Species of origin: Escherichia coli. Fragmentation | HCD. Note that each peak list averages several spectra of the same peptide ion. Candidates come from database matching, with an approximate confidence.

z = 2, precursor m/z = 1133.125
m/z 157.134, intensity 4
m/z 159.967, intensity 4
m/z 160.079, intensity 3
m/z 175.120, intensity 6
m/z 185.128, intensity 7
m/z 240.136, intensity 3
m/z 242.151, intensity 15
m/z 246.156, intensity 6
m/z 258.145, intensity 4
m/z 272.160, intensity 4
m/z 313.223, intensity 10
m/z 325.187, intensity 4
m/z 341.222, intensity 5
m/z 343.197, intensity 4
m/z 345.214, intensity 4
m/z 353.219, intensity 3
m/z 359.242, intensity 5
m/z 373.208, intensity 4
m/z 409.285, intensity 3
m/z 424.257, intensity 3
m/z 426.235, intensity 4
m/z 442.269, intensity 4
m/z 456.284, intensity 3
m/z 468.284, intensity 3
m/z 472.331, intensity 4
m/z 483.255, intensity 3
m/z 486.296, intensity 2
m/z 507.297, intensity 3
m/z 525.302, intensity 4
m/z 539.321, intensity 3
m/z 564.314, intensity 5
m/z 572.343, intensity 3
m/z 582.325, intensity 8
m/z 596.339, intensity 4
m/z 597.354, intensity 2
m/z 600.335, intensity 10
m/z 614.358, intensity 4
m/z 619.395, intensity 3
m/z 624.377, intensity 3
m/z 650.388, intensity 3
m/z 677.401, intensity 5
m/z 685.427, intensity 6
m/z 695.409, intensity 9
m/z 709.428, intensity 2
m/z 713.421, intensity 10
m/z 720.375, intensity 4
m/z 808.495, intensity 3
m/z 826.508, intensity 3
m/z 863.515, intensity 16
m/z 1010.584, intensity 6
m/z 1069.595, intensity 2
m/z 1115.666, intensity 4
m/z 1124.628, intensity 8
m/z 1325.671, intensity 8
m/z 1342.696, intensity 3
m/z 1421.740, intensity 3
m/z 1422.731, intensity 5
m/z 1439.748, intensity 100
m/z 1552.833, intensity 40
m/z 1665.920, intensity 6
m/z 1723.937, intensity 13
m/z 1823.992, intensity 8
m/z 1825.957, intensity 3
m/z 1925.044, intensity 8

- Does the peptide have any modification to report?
  Yes, this peptide carries dioxidation on W11.

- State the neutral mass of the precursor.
  Neutral mass = 2 × (m/z − 1.00728) = 2264.235 Da.

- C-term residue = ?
  R = arginine.

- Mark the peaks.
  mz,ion
175.120,y1
246.156,y2
359.242,y3
472.331,y4
619.395,y5
863.515,y7
1010.584,y8
1124.628,y9
1342.696,y10
1439.748,y11
720.375,y11^2
1552.833,y12
1665.920,y13
1823.992,y15
1925.044,y16
185.128,b2
242.151,b3
341.222,b4
442.269,b5
600.335,b7
713.421,b8
826.508,b9
1325.671,y10-17
1422.731,y11-17
424.257,b5-18
525.302,b6-18
582.325,b7-18
695.409,b8-18
808.495,b9-18
157.134,a2
313.223,a4
572.343,a7
685.427,a8
240.136,int GVT-18
258.145,int GVT
272.160,int TGI
373.208,int TTGI

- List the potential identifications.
  ALGVTTGILPW[+31.9898]NFPFFLIAR
Confidence: near certain

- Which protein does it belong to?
  Lactaldehyde dehydrogenase (aldA, P25553), residues 142 to 161.

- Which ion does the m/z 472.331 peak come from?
  m/z 472.331 is due to y4, that is, the last 4 residues (LIAR), charge 1+.

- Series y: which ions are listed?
  y1, y2, y3, y4, y5, y7, y8, y9, y10, y11, y12, y13, y15 and y16.

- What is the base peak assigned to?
  The m/z 1439.748 peak is y11, meaning the last 11 residues (PWNFPFFLIAR), charge 1+.